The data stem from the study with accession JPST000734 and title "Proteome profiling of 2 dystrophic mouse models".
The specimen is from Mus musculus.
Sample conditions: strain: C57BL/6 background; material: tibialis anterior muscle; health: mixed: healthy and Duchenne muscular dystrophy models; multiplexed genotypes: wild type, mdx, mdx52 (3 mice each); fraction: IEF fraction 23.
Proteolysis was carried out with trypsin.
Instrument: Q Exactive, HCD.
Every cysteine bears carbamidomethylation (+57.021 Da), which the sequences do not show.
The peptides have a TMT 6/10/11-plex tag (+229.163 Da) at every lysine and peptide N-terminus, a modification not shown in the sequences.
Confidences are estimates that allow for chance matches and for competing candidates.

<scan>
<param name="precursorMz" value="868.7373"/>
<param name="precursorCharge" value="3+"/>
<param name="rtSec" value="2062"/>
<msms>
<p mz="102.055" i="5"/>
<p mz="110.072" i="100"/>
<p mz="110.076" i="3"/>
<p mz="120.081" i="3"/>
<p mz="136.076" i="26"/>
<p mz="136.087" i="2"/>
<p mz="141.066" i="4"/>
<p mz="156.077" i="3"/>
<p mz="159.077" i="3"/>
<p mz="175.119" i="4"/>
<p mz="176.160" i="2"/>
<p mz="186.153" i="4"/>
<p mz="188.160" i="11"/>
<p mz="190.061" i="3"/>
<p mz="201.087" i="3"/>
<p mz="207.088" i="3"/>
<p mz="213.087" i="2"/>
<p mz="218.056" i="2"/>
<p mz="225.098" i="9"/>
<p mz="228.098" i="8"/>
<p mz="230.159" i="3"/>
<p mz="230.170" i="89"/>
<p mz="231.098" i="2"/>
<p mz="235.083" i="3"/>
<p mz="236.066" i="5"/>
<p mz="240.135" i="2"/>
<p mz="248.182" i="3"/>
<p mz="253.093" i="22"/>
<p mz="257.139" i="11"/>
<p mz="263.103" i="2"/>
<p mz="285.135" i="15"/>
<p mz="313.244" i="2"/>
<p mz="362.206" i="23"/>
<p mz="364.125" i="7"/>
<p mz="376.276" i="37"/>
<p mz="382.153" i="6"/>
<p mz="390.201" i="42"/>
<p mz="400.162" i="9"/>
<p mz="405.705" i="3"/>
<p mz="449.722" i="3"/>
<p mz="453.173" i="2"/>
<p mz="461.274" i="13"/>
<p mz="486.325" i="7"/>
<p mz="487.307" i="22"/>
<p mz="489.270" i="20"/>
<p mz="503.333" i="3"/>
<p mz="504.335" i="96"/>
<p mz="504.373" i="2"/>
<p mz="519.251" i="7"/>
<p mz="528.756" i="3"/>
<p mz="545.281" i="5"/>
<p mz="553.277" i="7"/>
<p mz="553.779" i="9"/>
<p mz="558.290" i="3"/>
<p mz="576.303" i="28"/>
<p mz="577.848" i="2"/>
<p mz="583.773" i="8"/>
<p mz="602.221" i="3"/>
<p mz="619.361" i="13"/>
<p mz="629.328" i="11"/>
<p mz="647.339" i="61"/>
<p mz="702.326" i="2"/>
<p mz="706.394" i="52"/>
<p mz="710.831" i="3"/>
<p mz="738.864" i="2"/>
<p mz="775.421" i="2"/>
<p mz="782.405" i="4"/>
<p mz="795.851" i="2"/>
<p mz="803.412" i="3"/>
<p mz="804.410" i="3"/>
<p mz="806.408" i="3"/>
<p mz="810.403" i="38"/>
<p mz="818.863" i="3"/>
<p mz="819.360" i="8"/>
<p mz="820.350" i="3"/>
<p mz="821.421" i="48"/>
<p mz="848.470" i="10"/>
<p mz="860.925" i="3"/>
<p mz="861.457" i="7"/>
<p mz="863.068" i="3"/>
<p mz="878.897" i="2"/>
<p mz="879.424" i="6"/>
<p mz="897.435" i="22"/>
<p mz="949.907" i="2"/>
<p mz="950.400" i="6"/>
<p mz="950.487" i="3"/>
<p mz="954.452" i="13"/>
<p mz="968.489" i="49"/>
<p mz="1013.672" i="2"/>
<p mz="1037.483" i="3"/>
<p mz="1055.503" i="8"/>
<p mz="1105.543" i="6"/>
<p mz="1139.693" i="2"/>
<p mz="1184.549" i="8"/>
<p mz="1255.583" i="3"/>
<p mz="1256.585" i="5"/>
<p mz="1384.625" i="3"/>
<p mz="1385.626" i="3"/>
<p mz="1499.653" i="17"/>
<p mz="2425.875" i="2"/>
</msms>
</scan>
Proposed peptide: CVSAYSGTEAEDHFDSDQK (confidence 99%)
Modifications: only the fixed ones
Mass error: +1.9 ppm
Bonds covered: 18 of 18
From protein: Hormone-sensitive lipase (Lipe, P54310)
Location: 481-499
Neutral mass: 2603.190 Da
Interpreted peaks:
- 102.06: immonium E
- 110.07: immonium H
- 120.08: immonium F
- 136.08: immonium Y
- 141.07: SA-H2O internal
- 159.08: SA internal
- 201.09: EA internal
- 213.09: TE-H2O internal
- 225.10: DH-CO internal
- 230.17: intact tag
- 231.10: TE internal
- 253.09: DH internal
- 257.14: HF-CO internal
- 263.10: FD internal
- 285.14: HF internal
- 362.21: a1
- 376.28: y1
- 390.20: b1
- 400.16: DHF internal
- 453.17: AEDH internal
- 461.27: a2
- 486.33: y2-H2O
- 487.31: y2-NH3
- 489.27: b2
- 504.34: y2
- 553.28: y7(2+)
- 553.78: y7(2+) 13C
- 558.29: b3-H2O
- 576.30: b3
- 619.36: y3
- 629.33: b4-H2O
- 647.34: b4
- 706.39: y4
- 710.83: y10(2+)
- 782.41: a5
- 803.41: y5-H2O
- 810.40: b5
- 818.86: b13(2+)
- 821.42: y5
- 863.07: prec-NH3(3+)
- 879.42: b6-H2O
- 897.44: b6
- 949.91: b15(2+)
- 950.49: y6-H2O
- 954.45: b7
- 968.49: y6
- 1037.48: b8-H2O
- 1055.50: b8
- 1105.54: y7
- 1184.55: b9
- 1255.58: b10
- 1384.63: b11
- 1385.63: b11 13C
- 1499.65: b12